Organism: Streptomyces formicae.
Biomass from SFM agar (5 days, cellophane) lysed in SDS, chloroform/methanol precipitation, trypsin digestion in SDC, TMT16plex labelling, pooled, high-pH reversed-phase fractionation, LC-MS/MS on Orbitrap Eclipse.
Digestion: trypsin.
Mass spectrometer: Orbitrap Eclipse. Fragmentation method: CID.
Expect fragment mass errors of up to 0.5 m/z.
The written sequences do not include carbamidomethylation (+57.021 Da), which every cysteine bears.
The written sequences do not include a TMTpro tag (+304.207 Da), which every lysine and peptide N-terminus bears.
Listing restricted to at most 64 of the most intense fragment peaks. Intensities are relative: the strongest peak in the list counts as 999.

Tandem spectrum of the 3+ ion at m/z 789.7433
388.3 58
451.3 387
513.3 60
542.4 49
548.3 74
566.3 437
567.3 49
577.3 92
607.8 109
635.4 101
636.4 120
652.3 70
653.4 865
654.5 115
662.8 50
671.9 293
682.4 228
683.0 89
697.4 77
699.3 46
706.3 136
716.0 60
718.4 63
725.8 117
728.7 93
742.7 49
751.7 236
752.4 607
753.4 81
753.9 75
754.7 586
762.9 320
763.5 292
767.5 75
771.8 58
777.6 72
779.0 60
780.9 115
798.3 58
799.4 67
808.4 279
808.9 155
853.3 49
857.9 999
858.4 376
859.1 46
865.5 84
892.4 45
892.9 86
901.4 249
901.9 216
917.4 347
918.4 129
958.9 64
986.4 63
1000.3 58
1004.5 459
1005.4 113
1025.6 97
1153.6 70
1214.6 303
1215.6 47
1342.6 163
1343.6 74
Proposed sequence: GM[Oxidation]TSGYSPIGACIVSDK
Posterior probability: 99%
Could also be: none close
Calculated monoisotopic mass: 2366.2107 Da | Share of listed intensity explained: 69% | Backbone bonds with an ion: 10 of 16 | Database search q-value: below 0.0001 | Protein match: Omega-amino acid--pyruvate aminotransferase (KY5_5809c, A0A291QH32) | Protein positions: 290-306 | Taxon: Streptomyces formicae | Order not fixed by the main ion series: G1-S4, G5-Y6, P8-I9, G10-A11
Assigned peaks: 857.9 -> b14²⁺ | 653.4 -> y3 | 752.4 -> y4 | 1004.5 -> b7 | 566.3 -> y2 | 451.3 -> y1 | 917.4 -> b6 | 1214.6 -> b9 | 671.9 -> b11²⁺ | 808.4 -> b13²⁺ | 901.4 -> b15²⁺ | 751.7 -> b12²⁺ | 682.4 -> y10²⁺ | 1342.6 -> b11 | 918.4 -> b6+i | 636.4 -> b10²⁺ or y3-NH3 | 725.8 -> y11²⁺ | 654.5 -> y3+i | 1005.4 -> b7+i | 607.8 -> b9²⁺ | 635.4 -> y3-H2O | 1025.6 -> y6 | 577.3 -> y8²⁺ | 865.5 -> y5 | 753.4 -> y4+i | 697.4 -> b4 | 1343.6 -> b11+i | 548.3 -> y2-H2O | 1153.6 -> y8 | 958.9 -> b16²⁺ | 986.4 -> b7-H2O | 513.3 -> y6²⁺ | 662.8 -> b11-H2O²⁺ | 542.4 -> b8-H2O²⁺ | 567.3 -> y2+i | 1215.6 -> b9+i | 892.4 -> b15-H2O²⁺